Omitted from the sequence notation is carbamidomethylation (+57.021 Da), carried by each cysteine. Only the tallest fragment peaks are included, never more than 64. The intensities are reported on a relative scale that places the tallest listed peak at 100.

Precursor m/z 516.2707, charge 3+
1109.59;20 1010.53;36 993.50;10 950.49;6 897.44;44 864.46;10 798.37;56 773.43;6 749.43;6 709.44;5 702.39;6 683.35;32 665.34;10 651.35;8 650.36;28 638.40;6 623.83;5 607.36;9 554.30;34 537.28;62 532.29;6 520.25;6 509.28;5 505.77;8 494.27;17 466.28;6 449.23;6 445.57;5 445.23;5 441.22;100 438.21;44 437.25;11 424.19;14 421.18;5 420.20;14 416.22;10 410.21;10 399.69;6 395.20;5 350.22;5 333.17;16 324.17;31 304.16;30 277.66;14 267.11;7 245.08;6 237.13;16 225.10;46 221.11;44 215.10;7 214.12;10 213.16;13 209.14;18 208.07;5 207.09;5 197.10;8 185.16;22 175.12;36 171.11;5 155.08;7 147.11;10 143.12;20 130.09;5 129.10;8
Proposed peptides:
1) [+43.0058]-GISHVIVDEIHER | secure, 99%
Mods: carbamylation on the N-terminus | Theoretical neutral mass: 1545.7900 Da | Precursor error: +0.2 ppm | Matched intensity: 86% | Bond coverage: 11 of 12 | From protein: ATP-dependent RNA helicase A (DHX9, Q08211) | Protein positions: 504-516 | Precursor neutral mass: 1545.790 Da | Order not shown by the fragments: G1-I2
Peak identities:
1109.59;20 [y9] 1010.53;36 [y8] 993.50;10 [b9] 950.49;6 [unassigned] 897.44;44 [y7] 864.46;10 [b8] 798.37;56 [y6] 773.43;6 [unassigned] 749.43;6 [b7] 709.44;5 [unassigned] 702.39;6 [unassigned] 683.35;32 [y5] 665.34;10 [y5-18] 651.35;8 [unassigned] 650.36;28 [b6] 638.40;6 [unassigned] 623.83;5 [y10^2+] 607.36;9 [unassigned] 554.30;34 [y4] 537.28;62 [b5] 532.29;6 [unassigned] 520.25;6 [unassigned] 509.28;5 [a5] 505.77;8 [y8^2+] 494.27;17 [unassigned] 466.28;6 [unassigned] 449.23;6 [y7^2+] 445.57;5 [y11^3+ 13C] 445.23;5 [y11^3+] 441.22;100 [y3] 438.21;44 [b4] 437.25;11 [internal ISHV] 424.19;14 [y3-17] 421.18;5 [unassigned] 420.20;14 [b4-18] 416.22;10 [y10^3+] 410.21;10 [a4] 399.69;6 [y6^2+] 395.20;5 [unassigned] 350.22;5 [internal HVI] 333.17;16 [y5-18^2+] 324.17;31 [internal SHV] 304.16;30 [y2] 277.66;14 [y4^2+] 267.11;7 [internal HE] 245.08;6 [internal DE] 237.13;16 [internal HV] 225.10;46 [internal SH] 221.11;44 [y3^2+] 215.10;7 [internal VD] 214.12;10 [b2] 213.16;13 [internal VI] 209.14;18 [internal HV-28] 208.07;5 [unassigned] 207.09;5 [internal SH-18] 197.10;8 [internal SH-28] 185.16;22 [internal VI-28] 175.12;36 [y1] 171.11;5 [unassigned] 155.08;7 [unassigned] 147.11;10 [unassigned] 143.12;20 [unassigned] 130.09;5 [unassigned] 129.10;8 [unassigned]

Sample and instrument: The sample was obtained from Homo sapiens. The digest was prepared with trypsin. Fragmentation used: HCD.